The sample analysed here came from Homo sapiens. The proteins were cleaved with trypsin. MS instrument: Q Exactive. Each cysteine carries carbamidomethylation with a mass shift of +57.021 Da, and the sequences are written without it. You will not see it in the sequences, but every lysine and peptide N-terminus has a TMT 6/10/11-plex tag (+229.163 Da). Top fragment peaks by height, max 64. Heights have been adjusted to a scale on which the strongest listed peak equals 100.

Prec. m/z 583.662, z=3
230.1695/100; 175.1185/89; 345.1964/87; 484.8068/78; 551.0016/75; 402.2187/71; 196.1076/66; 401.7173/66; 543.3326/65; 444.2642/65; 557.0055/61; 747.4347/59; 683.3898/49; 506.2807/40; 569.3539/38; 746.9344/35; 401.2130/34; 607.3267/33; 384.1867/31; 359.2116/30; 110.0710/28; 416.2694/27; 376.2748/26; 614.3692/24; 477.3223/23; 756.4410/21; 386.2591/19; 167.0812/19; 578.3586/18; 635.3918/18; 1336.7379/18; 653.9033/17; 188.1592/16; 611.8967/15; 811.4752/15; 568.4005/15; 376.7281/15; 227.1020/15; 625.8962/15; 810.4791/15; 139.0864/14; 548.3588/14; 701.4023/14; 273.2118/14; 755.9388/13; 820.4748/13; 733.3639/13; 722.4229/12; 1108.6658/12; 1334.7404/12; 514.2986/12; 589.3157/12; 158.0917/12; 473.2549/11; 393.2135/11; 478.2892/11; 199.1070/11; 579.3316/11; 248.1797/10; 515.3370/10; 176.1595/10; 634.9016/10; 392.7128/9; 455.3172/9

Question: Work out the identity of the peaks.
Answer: y1 +R at 175.1185, y3 +PE at 401.2130, y4 +L at 514.2986, y6(2+) +PK at 484.8068, b1 +D at 345.1964, b2 +V at 444.2642, b3 +V at 543.3326, b4 +A at 614.3692, y1-17 at 158.0917, y3-17 at 384.1867, y8-98 at 1108.6658, y10-98(2+) at 653.9033, b5-98 at 683.3898, b7-98(2+) at 569.3539, b8-98(2+) at 625.8962, a2 at 416.2694, a3 at 515.3370, precursor-98(3+) at 551.0016, internal-PE-28 at 199.1070, internal-PE at 227.1020, internal-PK at 455.3172, internal-PKL at 568.4005, whole tag at 230.1695

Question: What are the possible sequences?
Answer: DVVAS[Phospho]PKLPER
Confidence in the match: 0.99